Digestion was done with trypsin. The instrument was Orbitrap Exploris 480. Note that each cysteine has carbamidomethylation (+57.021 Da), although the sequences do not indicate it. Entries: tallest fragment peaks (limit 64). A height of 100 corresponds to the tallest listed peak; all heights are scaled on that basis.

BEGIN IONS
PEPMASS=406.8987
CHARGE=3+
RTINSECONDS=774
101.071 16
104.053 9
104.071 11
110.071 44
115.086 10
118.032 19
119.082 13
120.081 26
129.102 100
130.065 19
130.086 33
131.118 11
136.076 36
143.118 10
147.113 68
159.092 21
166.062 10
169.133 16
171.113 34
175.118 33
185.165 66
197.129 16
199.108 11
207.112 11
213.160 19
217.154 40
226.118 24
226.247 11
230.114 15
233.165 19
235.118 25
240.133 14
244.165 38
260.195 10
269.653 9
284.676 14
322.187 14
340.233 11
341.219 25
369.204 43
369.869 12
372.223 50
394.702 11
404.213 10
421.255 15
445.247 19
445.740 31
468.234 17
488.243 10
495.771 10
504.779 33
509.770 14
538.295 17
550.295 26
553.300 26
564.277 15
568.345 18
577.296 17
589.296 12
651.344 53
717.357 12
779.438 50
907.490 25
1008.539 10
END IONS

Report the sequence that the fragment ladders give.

A neutral mass of 1217.674 Da follows from the precursor at m/z 406.8987 with charge 3+.

y ladder, starting at 19.018 for water plus a proton, read from the C-terminus:
y1 175.118: +156.100 = R
y2 322.187: +147.069 = F
y3 421.255: +99.068 = V
y4 550.295: +129.040 = E
y5 651.344: +101.049 = T
y6 779.438: +128.094 = K
y7 907.490: +128.052 = Q
y8 1008.539: +101.049 = T
The last y ion falls 210.14 short of MH+, which corresponds to possibly L/I + P

So far the sequence reads [210.14]TQKTEVFR, with masses in place of the unread parts.

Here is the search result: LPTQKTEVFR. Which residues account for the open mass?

Gap 210.14 -> LP (210.137)
Its calculated mass is 1217.677 Da, and the precursor gives 1217.674.

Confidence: high
Peak identities: 101.071 = imm. Q; 120.081 = imm. F; 175.118 = y1+; 284.676 = b5++; 322.187 = y2+; 369.204 = y9+++; 421.255 = y3+; 445.247 = y7-H2O++; 445.740 = y7-NH3++; 495.771 = y8-H2O++; 504.779 = y8++; 550.295 = y4+; 553.300 = y9++; 568.345 = b5+; 651.344 = y5+; 779.438 = y6+; 907.490 = y7+; 1008.539 = y8+